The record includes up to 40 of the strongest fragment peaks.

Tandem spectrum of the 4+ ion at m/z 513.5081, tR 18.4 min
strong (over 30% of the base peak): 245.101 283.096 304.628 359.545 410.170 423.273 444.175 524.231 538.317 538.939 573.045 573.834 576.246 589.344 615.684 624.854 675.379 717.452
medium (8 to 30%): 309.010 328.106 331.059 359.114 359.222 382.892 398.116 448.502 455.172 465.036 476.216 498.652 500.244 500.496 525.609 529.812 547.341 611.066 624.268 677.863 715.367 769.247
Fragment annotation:
* 547.341 = y4
* 717.452 = y6
* 359.222 = y6++
* 423.273 = y7++
* 538.317 = y9++
* 573.834 = y10++
* 382.892 = y10+++
* 359.114 = b3
* 529.812 = y9-NH3++
Sequence: DQDTQDTTATEKGLRMLK (0.90)
Mods: none
Calculated monoisotopic mass: 2050.0001 Da
Explained intensity: 27%
Bonds covered: 6 of 17
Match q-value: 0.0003
Protein: Neurocan core protein (Ncan, P55066)
Location: 23-40
Protein's organism: Mus musculus
Order taken from the database: D1-D3, T4-T8, T10-E11, G13-L14, R15-K18

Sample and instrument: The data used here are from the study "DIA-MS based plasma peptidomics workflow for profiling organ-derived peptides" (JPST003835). Organism of origin: Mus musculus. Sample details: material: hippocampus; extract: endogenous peptide extract. Enzyme field: none; sample not digested. Measurements were performed with timsTOF HT as the instrument.